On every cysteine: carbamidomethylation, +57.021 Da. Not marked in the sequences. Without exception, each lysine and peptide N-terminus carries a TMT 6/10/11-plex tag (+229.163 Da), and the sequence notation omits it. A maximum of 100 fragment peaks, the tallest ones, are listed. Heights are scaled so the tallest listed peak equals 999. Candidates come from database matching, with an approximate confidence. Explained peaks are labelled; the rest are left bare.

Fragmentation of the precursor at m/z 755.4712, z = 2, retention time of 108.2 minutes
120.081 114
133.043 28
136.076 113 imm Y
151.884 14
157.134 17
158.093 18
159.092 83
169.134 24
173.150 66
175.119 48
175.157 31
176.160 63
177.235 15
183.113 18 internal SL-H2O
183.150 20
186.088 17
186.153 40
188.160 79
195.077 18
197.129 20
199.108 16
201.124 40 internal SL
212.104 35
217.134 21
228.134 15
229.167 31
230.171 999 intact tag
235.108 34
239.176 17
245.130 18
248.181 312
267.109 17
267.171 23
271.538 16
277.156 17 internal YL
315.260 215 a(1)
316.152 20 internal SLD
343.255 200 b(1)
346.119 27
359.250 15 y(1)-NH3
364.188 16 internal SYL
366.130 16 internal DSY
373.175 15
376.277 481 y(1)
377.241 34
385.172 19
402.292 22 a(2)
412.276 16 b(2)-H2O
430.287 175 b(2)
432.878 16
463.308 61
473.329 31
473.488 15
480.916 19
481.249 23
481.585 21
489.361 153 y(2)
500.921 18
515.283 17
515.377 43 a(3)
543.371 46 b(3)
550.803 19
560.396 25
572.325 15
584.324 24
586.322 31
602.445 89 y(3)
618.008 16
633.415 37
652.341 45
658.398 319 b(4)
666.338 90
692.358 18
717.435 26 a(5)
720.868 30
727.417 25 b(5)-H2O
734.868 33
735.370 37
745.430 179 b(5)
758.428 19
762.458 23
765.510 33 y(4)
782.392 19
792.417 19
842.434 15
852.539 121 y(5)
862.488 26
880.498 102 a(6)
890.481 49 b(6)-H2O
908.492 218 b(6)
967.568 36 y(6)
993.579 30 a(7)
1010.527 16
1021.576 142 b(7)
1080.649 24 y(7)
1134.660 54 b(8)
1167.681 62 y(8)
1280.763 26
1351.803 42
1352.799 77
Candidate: LSLDSYLLK (prob. 0.99)
PTMs: only the fixed ones
Precursor mass error: +3.9 ppm
Matched intensity: 64%
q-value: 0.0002
Protein: Guanine nucleotide exchange factor DBS (Mcf2l, Q64096)
Residues: 759-767
Species: Mus musculus
Observed mass: 1508.928 Da
Order taken from the database: none

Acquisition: Sampled organism(s): Mus musculus. Digestion enzyme: trypsin. Acquisition was done on Orbitrap Fusion Lumos.